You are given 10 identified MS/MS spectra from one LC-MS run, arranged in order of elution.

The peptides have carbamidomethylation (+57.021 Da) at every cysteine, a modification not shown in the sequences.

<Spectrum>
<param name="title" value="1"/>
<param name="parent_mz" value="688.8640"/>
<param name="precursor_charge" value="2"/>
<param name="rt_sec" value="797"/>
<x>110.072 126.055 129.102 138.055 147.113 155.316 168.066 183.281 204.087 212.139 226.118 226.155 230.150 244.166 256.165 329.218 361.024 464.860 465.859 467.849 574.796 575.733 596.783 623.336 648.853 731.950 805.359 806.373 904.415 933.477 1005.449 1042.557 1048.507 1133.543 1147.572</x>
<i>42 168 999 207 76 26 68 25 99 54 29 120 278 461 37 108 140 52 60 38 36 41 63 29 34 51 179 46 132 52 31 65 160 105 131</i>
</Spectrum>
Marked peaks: 147.113 y1 +K | 244.166 y2 +P | 933.477 y8 | 1048.507 y9 +D | 1147.572 y10 +V | 230.150 b2 +TK | 329.218 b3 +V | 904.415 b8 | 1005.449 b9 +T | 1133.543 b10 +K | 129.102 y1-H2O | 226.155 y2-H2O | 212.139 b2-H2O
Proposed peptide: TKVDKDCGTKPK (confidence 99%)
Intensity explained: 64%
Backbone bonds with an ion: 7 of 11
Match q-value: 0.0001

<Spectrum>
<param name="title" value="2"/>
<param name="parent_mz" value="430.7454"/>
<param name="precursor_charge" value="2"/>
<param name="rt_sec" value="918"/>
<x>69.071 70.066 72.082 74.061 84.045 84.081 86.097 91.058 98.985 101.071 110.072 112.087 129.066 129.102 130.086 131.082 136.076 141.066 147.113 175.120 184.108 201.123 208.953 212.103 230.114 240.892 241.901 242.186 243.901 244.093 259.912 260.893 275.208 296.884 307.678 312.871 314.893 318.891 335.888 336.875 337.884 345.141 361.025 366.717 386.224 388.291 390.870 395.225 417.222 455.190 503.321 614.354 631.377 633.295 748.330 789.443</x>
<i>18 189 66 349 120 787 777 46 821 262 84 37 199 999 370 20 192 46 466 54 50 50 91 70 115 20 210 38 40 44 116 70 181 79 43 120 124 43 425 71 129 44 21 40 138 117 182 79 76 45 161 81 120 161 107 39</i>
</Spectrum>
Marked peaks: 147.113 y1 +K | 275.208 y2 +K | 388.291 y3 +L | 503.321 y4 +D | 631.377 y5 +Q | 366.717 y6++ +T | 789.443 y7 +G | 395.225 y7++ | 129.066 b2 +AG | 230.114 b3 +T | 129.102 y1-H2O | 130.086 y1-NH3 | 614.354 y5-NH3 | 307.678 y5-NH3++ | 386.224 y7-H2O++ | 212.103 b3-H2O | 455.190 b5-H2O | 101.071 a2 | 345.141 int. TQD | 74.061 immonium T | 84.045 immonium Q-NH3 | 84.081 immonium K-NH3 | 86.097 immonium L/I
Proposed peptide: AGTQDLKK (confidence 99%)
Intensity explained: 59%
Backbone bonds with an ion: 7 of 7
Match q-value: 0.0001

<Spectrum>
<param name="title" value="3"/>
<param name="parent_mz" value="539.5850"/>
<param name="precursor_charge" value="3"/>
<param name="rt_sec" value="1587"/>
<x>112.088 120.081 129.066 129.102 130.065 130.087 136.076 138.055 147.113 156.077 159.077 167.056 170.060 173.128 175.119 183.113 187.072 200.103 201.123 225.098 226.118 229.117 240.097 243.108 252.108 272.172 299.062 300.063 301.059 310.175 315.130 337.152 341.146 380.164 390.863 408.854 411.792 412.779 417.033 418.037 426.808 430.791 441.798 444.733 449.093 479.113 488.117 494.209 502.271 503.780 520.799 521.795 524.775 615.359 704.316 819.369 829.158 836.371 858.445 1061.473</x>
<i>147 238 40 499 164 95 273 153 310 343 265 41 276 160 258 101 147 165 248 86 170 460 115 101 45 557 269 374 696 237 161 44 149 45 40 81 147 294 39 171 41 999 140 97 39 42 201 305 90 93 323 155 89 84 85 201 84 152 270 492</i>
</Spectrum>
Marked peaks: 156.077 y1 +H | 243.108 y2 +S | 380.164 y3 +H | 494.209 y4 +N | 1061.473 y9 | 229.117 b2 +ID | 225.098 y2-H2O | 704.316 y6-NH3 | 201.123 a2
Proposed peptide: IDAQQPQDQVNHSH (confidence 99%)
Intensity explained: 18%
Backbone bonds with an ion: 6 of 13
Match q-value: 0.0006

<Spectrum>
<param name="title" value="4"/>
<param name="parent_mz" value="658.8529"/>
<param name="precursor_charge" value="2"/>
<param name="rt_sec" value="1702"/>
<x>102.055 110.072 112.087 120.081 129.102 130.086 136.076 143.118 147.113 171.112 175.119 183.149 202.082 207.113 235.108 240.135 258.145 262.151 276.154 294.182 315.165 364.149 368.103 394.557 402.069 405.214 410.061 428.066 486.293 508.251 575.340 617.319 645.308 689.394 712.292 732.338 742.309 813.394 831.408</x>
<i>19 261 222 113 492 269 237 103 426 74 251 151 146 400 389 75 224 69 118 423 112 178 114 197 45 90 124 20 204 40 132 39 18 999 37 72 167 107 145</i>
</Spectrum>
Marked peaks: 147.113 y1 +K | 276.154 y2 +E | 486.293 y4 +PI | 171.112 b2 +GL | 508.251 b5 +AEH | 645.308 b6 +H | 732.338 b7 +S | 831.408 b8 +V | 129.102 y1-H2O | 130.086 y1-NH3 | 258.145 y2-H2O | 813.394 b8-H2O | 143.118 a2 | 102.055 immonium E | 110.072 immonium H
Proposed peptide: GLAEHHSVPIEK (confidence 99%)
Intensity explained: 35%
Backbone bonds with an ion: 7 of 11
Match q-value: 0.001

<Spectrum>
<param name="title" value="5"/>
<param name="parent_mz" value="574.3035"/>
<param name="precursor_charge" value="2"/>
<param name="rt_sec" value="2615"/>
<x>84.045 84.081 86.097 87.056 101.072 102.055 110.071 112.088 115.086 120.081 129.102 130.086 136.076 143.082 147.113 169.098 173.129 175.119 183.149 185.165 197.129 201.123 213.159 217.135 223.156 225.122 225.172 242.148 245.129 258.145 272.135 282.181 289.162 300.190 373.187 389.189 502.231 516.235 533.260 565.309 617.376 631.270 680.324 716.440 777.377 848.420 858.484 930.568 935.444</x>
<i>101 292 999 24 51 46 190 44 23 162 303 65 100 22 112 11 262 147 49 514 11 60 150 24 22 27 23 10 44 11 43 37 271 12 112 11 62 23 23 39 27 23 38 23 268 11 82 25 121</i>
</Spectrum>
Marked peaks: 147.113 y1 +K | 533.260 y4 +QEE | 680.324 y5 +F | 777.377 y6 +P | 389.189 y6++ | 848.420 y7 +A | 935.444 y8 +S | 213.159 b2 +LV | 300.190 b3 +S | 129.102 y1-H2O | 130.086 y1-NH3 | 258.145 y2-H2O | 282.181 b3-H2O | 185.165 a2 | 169.098 int. AP | 217.135 int. PF-CO | 245.129 int. PF | 373.187 int. PFQ | 502.231 int. PFQE | 631.270 int. PFQEE | 84.045 immonium E-H2O | 84.081 immonium K-NH3 | 86.097 immonium L/I | 101.072 immonium Q | 102.055 immonium E | 120.081 immonium F
Proposed peptide: LVSAPFQEEK (confidence 99%)
Intensity explained: 70%
Backbone bonds with an ion: 6 of 9
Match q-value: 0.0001

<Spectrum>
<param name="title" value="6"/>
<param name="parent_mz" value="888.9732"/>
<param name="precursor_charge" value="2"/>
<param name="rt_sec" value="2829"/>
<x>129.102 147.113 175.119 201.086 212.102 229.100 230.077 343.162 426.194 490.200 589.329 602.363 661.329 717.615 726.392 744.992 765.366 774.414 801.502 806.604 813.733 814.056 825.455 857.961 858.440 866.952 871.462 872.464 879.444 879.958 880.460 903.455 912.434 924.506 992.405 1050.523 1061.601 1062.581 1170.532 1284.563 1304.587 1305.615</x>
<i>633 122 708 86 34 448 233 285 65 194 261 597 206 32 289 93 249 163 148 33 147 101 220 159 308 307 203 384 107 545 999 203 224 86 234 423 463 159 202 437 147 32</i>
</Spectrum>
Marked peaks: 147.113 y1 +K | 589.329 y6 | 726.392 y7 +H | 825.455 y8 +V | 1061.601 y10 +HV | 230.077 b2 +ND | 343.162 b3 +I | 490.200 b4 +M(+15.99) | 129.102 y1-H2O | 879.958 parent-H2O++ | 880.460 parent-NH3++
Proposed peptide: NDIM(+15.99)LIHVVHGQGSIK (confidence 99%)
Intensity explained: 39%
Backbone bonds with an ion: 8 of 15
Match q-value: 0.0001

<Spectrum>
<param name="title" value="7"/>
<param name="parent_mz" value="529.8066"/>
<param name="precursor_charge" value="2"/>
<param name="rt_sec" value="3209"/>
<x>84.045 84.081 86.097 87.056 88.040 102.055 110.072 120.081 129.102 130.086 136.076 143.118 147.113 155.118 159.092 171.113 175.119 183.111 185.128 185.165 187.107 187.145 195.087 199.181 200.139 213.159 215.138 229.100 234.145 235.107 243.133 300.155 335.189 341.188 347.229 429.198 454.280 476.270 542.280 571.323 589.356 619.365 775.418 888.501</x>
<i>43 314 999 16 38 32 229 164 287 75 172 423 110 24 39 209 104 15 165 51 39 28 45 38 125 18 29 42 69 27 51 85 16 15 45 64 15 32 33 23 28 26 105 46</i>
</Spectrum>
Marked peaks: 147.113 y1 +K | 234.145 y2 +S | 347.229 y3 +I | 476.270 y4 +E | 589.356 y5 +I | 775.418 y7 +GE | 888.501 y8 +L | 171.113 b2 +AV | 129.102 y1-H2O | 130.086 y1-NH3 | 143.118 a2 | 185.165 int. VL-CO | 213.159 int. VL | 215.138 int. EI-CO | 243.133 int. EI | 300.155 int. LGE | 429.198 int. GEIE | 84.045 immonium E-H2O | 84.081 immonium K-NH3 | 86.097 immonium L/I | 102.055 immonium E
Proposed peptide: AVLGEIEISK (confidence 99%)
Intensity explained: 68%
Backbone bonds with an ion: 7 of 9
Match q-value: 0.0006

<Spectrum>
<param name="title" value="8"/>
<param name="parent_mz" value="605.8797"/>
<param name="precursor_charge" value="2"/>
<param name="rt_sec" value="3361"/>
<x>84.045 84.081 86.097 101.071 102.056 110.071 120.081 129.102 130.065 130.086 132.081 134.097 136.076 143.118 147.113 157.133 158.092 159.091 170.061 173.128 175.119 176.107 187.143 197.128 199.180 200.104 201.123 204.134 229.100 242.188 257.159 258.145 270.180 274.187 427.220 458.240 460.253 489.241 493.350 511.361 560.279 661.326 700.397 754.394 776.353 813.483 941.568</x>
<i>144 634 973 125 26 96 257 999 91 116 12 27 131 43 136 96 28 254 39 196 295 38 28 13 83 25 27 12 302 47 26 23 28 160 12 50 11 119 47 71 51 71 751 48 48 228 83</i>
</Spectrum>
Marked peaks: 175.119 y1 +R | 274.187 y2 +V | 700.397 y6 | 813.483 y7 +L | 941.568 y8 +K | 270.180 b3 +VGI | 511.361 b5 +KL | 158.092 y1-NH3 | 257.159 y2-NH3 | 493.350 b5-H2O | 129.102 a2 | 242.188 a3 | 173.128 int. TV-CO | 201.123 int. TV | 427.220 int. PTVE | 84.045 immonium E-H2O | 84.081 immonium K-NH3 | 86.097 immonium L/I | 102.056 immonium E
Proposed peptide: VGIKLPTVEVR (confidence 99%)
Intensity explained: 67%
Backbone bonds with an ion: 5 of 10
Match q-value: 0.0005

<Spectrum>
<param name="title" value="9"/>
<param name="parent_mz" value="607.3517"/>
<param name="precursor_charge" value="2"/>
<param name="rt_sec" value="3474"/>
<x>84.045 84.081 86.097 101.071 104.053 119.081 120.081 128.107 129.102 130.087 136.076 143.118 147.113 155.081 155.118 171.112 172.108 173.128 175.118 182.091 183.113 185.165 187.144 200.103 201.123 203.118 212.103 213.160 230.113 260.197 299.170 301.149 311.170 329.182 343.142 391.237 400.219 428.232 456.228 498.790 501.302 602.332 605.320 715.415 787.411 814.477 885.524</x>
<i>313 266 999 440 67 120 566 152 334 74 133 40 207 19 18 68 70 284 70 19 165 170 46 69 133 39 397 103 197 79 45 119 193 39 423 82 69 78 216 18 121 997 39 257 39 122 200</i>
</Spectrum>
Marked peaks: 147.113 y1 +K | 260.197 y2 +L | 391.237 y3 +M | 602.332 y5 +PN | 715.415 y6 +L | 885.524 y8 +AV | 201.123 b2 +VT | 329.182 b3 +Q | 400.219 b4 +A | 129.102 y1-H2O | 130.087 y1-NH3 | 183.113 b2-H2O | 311.170 b3-H2O | 173.128 a2 | 143.118 int. AV-CO | 171.112 int. AV | 172.108 int. QA-CO | 185.165 int. VL-CO | 200.103 int. QA | 212.103 int. PN | 213.160 int. VL | 230.113 int. TQ | 299.170 int. QAV | 301.149 int. TQA | 343.142 int. PNM | 456.228 int. LPNM | 84.045 immonium Q-NH3 | 84.081 immonium K-NH3 | 86.097 immonium L/I | 101.071 immonium Q | 104.053 immonium M
Proposed peptide: VTQAVLPNMLK (confidence 99%)
Intensity explained: 82%
Backbone bonds with an ion: 8 of 10
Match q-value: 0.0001

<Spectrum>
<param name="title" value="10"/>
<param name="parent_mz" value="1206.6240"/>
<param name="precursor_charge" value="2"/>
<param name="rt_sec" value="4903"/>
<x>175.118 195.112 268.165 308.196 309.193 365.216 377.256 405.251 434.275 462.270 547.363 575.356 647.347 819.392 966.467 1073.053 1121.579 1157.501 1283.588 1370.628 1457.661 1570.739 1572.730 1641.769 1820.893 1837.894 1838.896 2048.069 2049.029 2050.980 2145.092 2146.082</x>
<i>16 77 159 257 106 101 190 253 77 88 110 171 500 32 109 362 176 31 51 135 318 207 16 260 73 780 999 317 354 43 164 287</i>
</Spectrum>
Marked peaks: 175.118 y1 +R | 647.347 y6 | 819.392 y8 +GD | 966.467 y9 +F | 1283.588 y12 +STE | 1370.628 y13 +S | 1457.661 y14 +S | 1570.739 y15 +L | 1641.769 y16 +A | 1837.894 y18 +PV | 2048.069 y20 +PL | 2145.092 y21 +P | 1073.053 y21++ | 1121.579 y22++ +P | 268.165 b3 +IGP | 365.216 b4 +P | 462.270 b5 +P | 575.356 b6 +L | 1820.893 y18-NH3 | 434.275 a5 | 547.363 a6 | 195.112 int. PP | 308.196 int. PPL | 405.251 int. PPPL | 1838.896 y18 iso1 | 2146.082 y21 iso1
Proposed peptide: IGPPPLPVALSSSTEFGDNALSSR (confidence 99%)
Intensity explained: 89%
Backbone bonds with an ion: 14 of 23
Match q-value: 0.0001

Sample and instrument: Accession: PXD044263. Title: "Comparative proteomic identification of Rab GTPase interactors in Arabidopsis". Source species: Arabidopsis thaliana. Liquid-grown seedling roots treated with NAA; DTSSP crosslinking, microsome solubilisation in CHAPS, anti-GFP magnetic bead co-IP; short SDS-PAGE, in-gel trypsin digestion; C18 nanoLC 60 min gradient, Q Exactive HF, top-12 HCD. Recorded for this sample: strain: Col-0; material: roots; treatment: naphthyl acetic acid; dose: 5 µM; time: 3 days after treatment (17 days growth); medium: 0.3x Murashige and Skoog, 1% sucrose, liquid; extract: anti-GFP co-immunoprecipitation of crosslinked microsomes. Proteins were cut into peptides with trypsin.